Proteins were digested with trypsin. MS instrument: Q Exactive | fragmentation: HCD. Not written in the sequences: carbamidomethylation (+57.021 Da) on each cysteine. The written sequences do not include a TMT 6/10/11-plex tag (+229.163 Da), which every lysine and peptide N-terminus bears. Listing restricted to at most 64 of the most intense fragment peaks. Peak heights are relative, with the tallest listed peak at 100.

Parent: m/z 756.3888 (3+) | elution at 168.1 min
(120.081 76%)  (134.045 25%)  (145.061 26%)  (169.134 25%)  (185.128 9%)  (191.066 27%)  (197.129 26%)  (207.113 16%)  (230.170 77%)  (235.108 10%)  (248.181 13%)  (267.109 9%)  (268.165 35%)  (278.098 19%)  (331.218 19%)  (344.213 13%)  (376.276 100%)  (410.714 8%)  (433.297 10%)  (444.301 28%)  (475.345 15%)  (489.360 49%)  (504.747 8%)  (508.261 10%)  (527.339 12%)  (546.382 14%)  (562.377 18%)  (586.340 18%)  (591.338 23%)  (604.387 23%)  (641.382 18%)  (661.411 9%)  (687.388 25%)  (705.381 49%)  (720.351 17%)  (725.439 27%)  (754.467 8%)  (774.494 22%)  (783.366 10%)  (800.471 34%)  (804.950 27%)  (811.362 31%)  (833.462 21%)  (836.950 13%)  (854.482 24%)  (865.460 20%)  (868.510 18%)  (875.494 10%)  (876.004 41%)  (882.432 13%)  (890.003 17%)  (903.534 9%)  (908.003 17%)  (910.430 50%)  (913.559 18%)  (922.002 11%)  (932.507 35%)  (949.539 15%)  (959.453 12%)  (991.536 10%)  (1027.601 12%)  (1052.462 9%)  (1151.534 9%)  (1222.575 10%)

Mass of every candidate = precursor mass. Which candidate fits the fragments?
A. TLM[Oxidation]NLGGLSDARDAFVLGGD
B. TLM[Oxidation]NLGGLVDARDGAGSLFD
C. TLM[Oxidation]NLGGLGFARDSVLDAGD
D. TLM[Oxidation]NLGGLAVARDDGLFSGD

Best fit: D
Matching b and y ions: 9 for A, 10 for B, 9 for C and 15 for D.

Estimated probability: 0.99
Fragment matches:
y1	134.05
y2	191.07
y3	278.10
y10	1052.46
y11	1151.53
y12	1222.58
b1	331.22
b2	444.30
b3	591.34
b4	705.38
b6	875.49
b7	932.51
b14++	836.95
b15++	865.46
b16++	922.00
b3-CH4SO	527.34
b4-CH4SO	641.38
b5-CH4SO	754.47
b7-CH4SO	868.51
immonium F	120.08
cleaved tag	230.17